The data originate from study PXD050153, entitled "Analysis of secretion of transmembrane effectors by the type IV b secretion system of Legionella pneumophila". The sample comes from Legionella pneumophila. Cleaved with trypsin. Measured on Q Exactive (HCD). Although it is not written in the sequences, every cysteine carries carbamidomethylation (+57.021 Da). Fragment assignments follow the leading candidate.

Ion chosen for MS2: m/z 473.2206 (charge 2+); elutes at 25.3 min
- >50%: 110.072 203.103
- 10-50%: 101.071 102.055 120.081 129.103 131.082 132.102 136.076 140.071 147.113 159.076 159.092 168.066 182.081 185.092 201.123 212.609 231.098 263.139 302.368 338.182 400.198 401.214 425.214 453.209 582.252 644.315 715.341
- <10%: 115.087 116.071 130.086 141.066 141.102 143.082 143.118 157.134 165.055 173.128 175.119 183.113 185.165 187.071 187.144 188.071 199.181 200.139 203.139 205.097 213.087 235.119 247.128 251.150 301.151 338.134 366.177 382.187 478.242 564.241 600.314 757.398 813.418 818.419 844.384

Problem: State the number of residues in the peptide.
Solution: Its length is 8 residues.

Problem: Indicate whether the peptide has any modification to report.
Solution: None to report.

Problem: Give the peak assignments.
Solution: [(102.055, "imm(E)"), (110.072, "imm(H)"), (120.081, "imm(F)"), (203.103, "a2"), (213.087, "b2-H2O"), (231.098, "b2"), (263.139, "y2"), (338.182, "internal SLH"), (382.187, "y3-H2O"), (400.198, "y3"), (453.209, "internal DSLH"), (600.314, "y5"), (715.341, "y6"), (844.384, "y7")]

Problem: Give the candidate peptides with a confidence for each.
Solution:
1) TEDSLHPF, 0.99